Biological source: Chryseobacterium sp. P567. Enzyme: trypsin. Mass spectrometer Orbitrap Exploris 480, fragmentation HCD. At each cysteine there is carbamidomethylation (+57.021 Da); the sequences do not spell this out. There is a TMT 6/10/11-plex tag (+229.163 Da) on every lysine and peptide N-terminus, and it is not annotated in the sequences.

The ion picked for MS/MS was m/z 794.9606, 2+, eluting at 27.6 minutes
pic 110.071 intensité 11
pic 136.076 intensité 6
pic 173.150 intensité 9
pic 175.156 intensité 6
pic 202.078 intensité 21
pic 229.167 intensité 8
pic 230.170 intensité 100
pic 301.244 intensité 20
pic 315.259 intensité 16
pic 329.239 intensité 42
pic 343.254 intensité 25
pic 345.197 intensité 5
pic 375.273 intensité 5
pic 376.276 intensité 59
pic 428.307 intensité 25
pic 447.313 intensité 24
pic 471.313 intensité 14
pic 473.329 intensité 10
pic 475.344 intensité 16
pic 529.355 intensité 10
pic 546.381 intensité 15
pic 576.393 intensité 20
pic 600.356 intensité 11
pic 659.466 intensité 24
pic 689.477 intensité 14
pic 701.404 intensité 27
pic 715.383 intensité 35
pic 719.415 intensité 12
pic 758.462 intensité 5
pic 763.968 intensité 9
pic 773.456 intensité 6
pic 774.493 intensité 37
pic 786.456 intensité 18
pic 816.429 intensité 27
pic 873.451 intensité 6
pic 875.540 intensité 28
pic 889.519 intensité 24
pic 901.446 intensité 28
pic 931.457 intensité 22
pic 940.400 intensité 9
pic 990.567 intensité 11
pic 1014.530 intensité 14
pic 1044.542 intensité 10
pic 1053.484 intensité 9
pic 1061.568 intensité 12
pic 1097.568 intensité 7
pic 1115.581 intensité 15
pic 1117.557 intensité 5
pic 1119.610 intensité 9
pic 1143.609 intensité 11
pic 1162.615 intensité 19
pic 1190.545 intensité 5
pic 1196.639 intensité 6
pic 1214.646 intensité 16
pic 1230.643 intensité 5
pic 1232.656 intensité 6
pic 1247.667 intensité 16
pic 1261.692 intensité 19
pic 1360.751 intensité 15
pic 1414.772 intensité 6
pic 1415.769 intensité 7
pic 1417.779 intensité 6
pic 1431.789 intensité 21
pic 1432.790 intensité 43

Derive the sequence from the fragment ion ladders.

Neutral precursor mass: 1587.907 Da, from m/z 794.9606 at charge 2+.

y ladder, read from the C-terminal end, beginning with water plus a proton (19.018):
y1 376.276: +357.258 = K(+229.16)
y2 447.313: +71.037 = A
y3 546.381: +99.068 = V
y4 659.466: +113.085 = L/I
y5 774.493: +115.027 = D
Interval from the last y ion to the full peptide (MH+): 814.42 = a gap of unknown composition

b series (read from the N-terminus; start 1.007, a proton):
b1 329.239: +328.232 = V with the terminal +229.16
b2 428.307: +99.068 = V
b3 529.355: +101.048 = T
b5 701.404: +172.049 = a gap that fits D + G (order open)

The complement of y 774.493 lies 114.02 from b 701.404: N

Result: VVT<172.049>NDLVAK, incomplete where a mass is shown. L is written for L/I.

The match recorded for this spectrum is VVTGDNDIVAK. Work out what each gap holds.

GD accounts for the 172.049 gap (calc. 172.048).
Its calculated mass is 1587.924 Da, and the precursor gives 1587.907.

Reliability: good
Peak identities:
mz,ion
376.276,y1
447.313,y2
546.381,y3
659.466,y4
774.493,y5
329.239,b1
428.307,b2
529.355,b3
701.404,b5
1196.639,b10-NH3
301.244,a1
786.456,parent-NH3++
230.170,whole tag